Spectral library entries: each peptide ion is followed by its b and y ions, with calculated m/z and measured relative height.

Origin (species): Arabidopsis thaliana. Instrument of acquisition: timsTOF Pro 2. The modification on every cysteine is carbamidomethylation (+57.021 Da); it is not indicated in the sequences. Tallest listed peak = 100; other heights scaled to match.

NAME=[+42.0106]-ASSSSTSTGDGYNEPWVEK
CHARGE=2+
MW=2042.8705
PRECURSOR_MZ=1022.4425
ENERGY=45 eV
       MZ    height Annotation
  462.183        76      b(5)
  561.303       100      y(4)
  563.231        88      b(6)
  658.356        62      y(5)
  751.310        67      b(8)
  787.398        28      y(6)
  901.441        73      y(7)
 1121.526        56      y(9)
 1293.575        19     y(11)
 1386.529        33     b(14)
 1394.622        35     y(12)

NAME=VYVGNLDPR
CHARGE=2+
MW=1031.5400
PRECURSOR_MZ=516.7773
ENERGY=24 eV
       MZ    height Annotation
  263.139        44      b(2)
  272.172       100      y(2)
  500.283        38      y(4)
  614.326        48      y(5)
  671.347        59      y(6)
  761.383        57      b(7)
  770.416        40      y(7)
  933.479        59      y(8)

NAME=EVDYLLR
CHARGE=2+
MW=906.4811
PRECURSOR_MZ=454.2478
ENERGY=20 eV
       MZ    height Annotation
  288.203        31      y(2)
  344.145        23      b(3)
  401.287        55      y(3)
  564.350        45      y(4)
  679.377       100      y(5)
  778.446        13      y(6)

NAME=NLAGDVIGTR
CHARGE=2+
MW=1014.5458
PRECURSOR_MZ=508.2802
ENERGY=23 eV
       MZ    height Annotation
  228.134        36      b(2)
  333.188        19      y(3)
  356.193        22      b(4)
  446.272        43      y(4)
  471.220        30      b(5)
  545.341        22      y(5)
  660.367        19      y(6)
  683.372         9      b(7)
  717.389        56      y(7)
  788.426       100      y(8)

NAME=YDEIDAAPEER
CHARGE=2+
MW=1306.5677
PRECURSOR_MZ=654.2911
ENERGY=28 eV
       MZ    height Annotation
  279.098        99      b(2)
  408.140        71      b(3)
  530.257        36      y(4)
  636.251        79      b(5)
  672.331        63      y(6)
  787.358        35      y(7)
  900.442       100      y(8)
 1029.485        21      y(9)
 1144.512        37     y(10)

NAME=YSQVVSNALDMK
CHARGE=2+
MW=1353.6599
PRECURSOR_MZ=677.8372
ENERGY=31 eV
       MZ    height Annotation
  379.161        35      b(3)
  393.180        61      y(3)
  478.230        40      b(4)
  506.264        41      y(4)
  577.298        50      b(5)
  577.301        90      y(5)
  664.330       100      b(6)
  691.344        49      y(6)
  778.373        54      b(7)
  778.376        40      y(7)
  877.445        73      y(8)
  962.494        33      b(9)
  976.513        32      y(9)
 1077.521        31     b(10)
 1104.572        36     y(10)
 1191.604        22     y(11)

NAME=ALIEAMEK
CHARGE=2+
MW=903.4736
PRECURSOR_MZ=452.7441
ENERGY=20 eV
       MZ    height Annotation
  407.196        47      y(3)
  478.233        74      y(4)
  498.292        53      b(5)
  607.276        60      y(5)
  720.360       100      y(6)
  833.444        62      y(7)

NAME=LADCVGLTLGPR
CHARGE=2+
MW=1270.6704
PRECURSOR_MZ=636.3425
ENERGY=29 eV
       MZ    height Annotation
  329.193        91      y(3)
  559.254       100      b(5)
  616.276        67      b(6)
  656.409        77      y(6)
  713.430        98      y(7)
  729.360        46      b(7)
  812.499        46      y(8)
  972.530        75      y(9)
 1087.556         7     y(10)
 1158.594        31     y(11)

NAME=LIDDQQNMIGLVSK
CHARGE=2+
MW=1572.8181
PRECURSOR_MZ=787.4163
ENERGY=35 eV
       MZ    height Annotation
  234.145        48      y(2)
  333.213        57      y(3)
  457.229        20      b(4)
  503.319       100      y(5)
  616.403        48      y(6)
  713.346        48      b(6)
  861.486        51      y(8)
  958.430        40      b(8)
 1071.514        24      b(9)
 1117.603        61     y(10)
 1232.630        29     y(11)
 1241.620        18     b(11)
 1347.657        42     y(12)

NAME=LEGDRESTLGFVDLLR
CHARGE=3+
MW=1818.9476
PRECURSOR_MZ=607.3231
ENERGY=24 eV
       MZ    height Annotation
  401.287        57      y(3)
  516.314        86      y(4)
  529.759        63   b(10)^2
  603.293        81   b(11)^2
  615.382       100      y(5)
  652.828        60   b(12)^2
  762.451        24      y(6)
  789.418       100   y(14)^2
  819.472        49      y(7)
  888.406        35      b(8)
  932.556        74      y(8)
 1001.490        38      b(9)
 1058.511        45     b(10)

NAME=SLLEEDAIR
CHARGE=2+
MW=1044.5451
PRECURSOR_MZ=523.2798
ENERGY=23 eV
       MZ    height Annotation
  443.250        59      b(4)
  474.267        73      y(4)
  603.310        98      y(5)
  732.352       100      y(6)
  845.436        64      y(7)

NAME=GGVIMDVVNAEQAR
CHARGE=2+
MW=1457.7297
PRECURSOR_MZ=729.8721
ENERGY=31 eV
       MZ    height Annotation
  327.203        95      b(4)
  374.215        95      y(3)
  503.257        62      y(4)
  574.294        94      y(5)
  672.339       100      b(7)
  688.337        61      y(6)
  771.407        55      b(8)
  787.406        61      y(7)
  886.474        30      y(8)
 1001.501        11      y(9)
 1132.542        61     y(10)

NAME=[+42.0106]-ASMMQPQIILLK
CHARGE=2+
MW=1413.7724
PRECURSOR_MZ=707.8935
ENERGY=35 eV
       MZ    height Annotation
  260.197        49      y(2)
  332.127        77      b(3)
  463.168        47      b(4)
  486.365        57      y(4)
  599.449        38      y(5)
  727.508        64      y(6)
  824.560       100      y(7)
  929.422        32      b(8)
  952.619        35      y(8)
 1083.659        39      y(9)

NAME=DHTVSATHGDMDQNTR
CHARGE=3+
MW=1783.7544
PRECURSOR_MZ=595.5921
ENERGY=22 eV
       MZ    height Annotation
  253.093        60      b(2)
  425.196       100    b(8)^2
  518.268        26      y(4)
  587.749        58   y(10)^2
  633.295        49      y(5)
  666.784        53   y(12)^2
  764.336        26      y(6)
  936.384        61      y(8)